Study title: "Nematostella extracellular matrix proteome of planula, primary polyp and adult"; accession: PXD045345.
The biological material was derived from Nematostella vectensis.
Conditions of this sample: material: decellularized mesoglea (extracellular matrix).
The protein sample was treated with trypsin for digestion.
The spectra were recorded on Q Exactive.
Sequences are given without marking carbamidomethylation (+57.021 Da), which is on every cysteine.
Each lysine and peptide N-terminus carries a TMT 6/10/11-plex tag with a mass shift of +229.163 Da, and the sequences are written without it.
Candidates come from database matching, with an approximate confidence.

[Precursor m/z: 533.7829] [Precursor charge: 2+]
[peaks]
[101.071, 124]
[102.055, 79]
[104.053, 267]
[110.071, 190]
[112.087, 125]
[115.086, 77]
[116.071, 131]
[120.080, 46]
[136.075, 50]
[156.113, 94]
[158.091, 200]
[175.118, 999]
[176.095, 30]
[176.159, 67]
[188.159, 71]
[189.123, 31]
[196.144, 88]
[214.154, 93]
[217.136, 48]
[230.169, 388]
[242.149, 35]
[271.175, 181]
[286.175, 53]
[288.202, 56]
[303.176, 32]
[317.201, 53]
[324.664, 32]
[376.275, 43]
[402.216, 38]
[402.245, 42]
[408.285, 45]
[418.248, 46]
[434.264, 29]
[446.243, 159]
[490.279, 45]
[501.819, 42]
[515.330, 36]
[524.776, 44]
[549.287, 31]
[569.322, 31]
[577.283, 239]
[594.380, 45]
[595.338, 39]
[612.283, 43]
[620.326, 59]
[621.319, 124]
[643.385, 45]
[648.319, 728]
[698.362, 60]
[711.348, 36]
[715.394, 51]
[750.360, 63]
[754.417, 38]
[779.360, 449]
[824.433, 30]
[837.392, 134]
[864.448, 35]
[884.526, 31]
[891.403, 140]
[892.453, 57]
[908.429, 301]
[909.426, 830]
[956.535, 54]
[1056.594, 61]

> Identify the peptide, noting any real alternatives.
#1 SEMAMLR (99%)

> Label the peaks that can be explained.
102.055 (Imm-E) | 104.053 (Imm-M) | 112.087 (Imm-R-NH3) | 158.091 (y1-NH3) | 175.118 (y1) | 230.169 (whole tag) | 271.175 (y2-NH3) | 288.202 (y2) | 317.201 (b1) | 402.216 (y3-NH3) | 418.248 (a2) | 446.243 (b2) | 490.279 (y4) | 524.776 (prec-H2O++) | 549.287 (a3) | 577.283 (b3) | 620.326 (a4) | 621.319 (y5) | 648.319 (b4) | 750.360 (y6) | 779.360 (b5)